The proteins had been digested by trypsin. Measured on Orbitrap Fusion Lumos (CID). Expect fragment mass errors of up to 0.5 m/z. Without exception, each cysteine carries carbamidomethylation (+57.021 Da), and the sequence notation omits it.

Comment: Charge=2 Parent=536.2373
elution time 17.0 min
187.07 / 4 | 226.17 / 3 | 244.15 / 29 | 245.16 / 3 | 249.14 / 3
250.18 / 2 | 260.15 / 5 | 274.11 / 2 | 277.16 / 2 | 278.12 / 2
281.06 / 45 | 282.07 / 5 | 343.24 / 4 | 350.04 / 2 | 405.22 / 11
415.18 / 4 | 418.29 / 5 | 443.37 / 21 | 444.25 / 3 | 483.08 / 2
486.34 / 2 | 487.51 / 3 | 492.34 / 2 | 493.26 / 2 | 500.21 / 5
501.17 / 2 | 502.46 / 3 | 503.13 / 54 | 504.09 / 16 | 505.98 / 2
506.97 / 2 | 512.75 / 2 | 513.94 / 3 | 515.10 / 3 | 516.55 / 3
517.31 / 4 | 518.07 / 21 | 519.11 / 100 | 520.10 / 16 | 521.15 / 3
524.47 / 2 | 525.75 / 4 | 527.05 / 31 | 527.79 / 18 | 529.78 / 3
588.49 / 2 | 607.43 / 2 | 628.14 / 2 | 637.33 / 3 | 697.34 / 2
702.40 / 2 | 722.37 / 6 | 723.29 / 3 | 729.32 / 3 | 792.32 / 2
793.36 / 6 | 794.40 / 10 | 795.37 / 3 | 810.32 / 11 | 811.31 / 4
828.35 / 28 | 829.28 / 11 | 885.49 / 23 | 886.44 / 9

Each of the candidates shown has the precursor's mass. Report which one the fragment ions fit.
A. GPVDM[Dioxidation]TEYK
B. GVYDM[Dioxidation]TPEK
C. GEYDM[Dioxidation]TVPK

Best fit: C
How many b and y ions does each candidate match? 0 for A, 1 for B and 12 for C.

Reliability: 90%
Peak annotations: [(187.07, "b(2)"), (226.17, "y(2)-H2O"), (244.15, "y(2)"), (343.24, "y(3)"), (443.37, "y(7) 2+"), (527.05, "precursor-H2O 2+"), (607.43, "y(5)"), (628.14, "b(5)"), (722.37, "y(6)"), (723.29, "y(6) 13C"), (729.32, "b(6)"), (810.32, "b(7)-H2O"), (811.31, "b(7)-H2O 13C"), (828.35, "b(7)"), (829.28, "b(7) 13C"), (885.49, "y(7)"), (886.44, "y(7) 13C")]